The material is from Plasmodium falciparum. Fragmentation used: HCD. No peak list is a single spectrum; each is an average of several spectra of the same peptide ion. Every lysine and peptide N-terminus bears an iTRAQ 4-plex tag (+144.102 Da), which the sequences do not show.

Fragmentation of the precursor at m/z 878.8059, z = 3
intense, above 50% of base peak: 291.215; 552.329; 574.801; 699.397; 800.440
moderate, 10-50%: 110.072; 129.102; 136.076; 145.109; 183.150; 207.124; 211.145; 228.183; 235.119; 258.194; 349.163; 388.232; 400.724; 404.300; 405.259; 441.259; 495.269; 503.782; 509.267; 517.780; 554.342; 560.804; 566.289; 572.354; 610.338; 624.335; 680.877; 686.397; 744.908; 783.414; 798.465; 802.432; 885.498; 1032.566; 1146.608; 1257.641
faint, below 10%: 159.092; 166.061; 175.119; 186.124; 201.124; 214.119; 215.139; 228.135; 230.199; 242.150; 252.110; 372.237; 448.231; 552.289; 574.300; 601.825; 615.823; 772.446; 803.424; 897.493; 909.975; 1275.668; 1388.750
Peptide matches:
1) LNSLNNPHNVLQNFSVFFNK (99%)
Modified residues: only the fixed ones
Formula: C115[13C]6H184N32[15N]2O32
Theoretical neutral mass: 2633.3958 Da
Explained intensity: 76%
Residues whose order the peaks leave open: S3-L4
Peak identities:
- 110.072: imm(H)
- 145.109: intact tag
- 186.124: int. NV-CO
- 201.124: int. SL
- 207.124: int. PH-CO
- 214.119: int. NV
- 228.135: int. LN
- 230.199: a1
- 235.119: int. PH
- 242.150: int. LQ
- 252.110: int. HN
- 258.194: b1
- 291.215: y1
- 349.163: int. NPH
- 372.237: b2
- 388.232: y2-NH3
- 405.259: y2
- 441.259: b3-H2O
- 448.231: int. PHNV
- 509.267: b8-NH3^2+
- 517.780: b8^2+
- 552.329: y3
- 554.342: b4-H2O
- 566.289: b9-NH3^2+
- 572.354: b4
- 574.801: b9^2+
- 615.823: b10-NH3^2+
- 624.335: b10^2+
- 680.877: b11^2+
- 686.397: b5
- 699.397: y4
- 744.908: b12^2+
- 772.446: a6
- 783.414: b6-NH3
- 798.465: y5
- 800.440: b6
- 885.498: y6
- 897.493: b7
- 909.975: b15-H2O^2+
- 1032.566: y7
- 1146.608: y8
- 1257.641: y9-NH3